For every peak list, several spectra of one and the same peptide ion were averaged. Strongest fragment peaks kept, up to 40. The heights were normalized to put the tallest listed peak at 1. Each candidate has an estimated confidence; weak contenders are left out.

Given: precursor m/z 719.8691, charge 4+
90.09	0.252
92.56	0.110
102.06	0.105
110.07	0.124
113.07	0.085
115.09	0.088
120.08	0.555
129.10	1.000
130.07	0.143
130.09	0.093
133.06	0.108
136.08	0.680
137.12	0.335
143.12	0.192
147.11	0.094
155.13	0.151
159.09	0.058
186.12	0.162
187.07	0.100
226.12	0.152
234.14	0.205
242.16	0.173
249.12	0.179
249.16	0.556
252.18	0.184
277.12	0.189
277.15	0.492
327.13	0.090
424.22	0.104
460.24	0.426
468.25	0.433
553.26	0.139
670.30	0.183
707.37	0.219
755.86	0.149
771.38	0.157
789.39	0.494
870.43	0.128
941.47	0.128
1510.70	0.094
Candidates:
* AKKPDNWEIVGKPQSQEAYGCMLRK	60%
Assignments:
  102.06 E immonium
  129.10 y1-H2O
  130.09 y1-NH3
  136.08 Y immonium
  147.11 y1
  159.09 W immonium
  707.37 y6
  755.86 y13^2
  870.43 y7
  941.47 y8
  1510.70 y13

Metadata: Organism of origin: Escherichia coli. These are HCD spectra.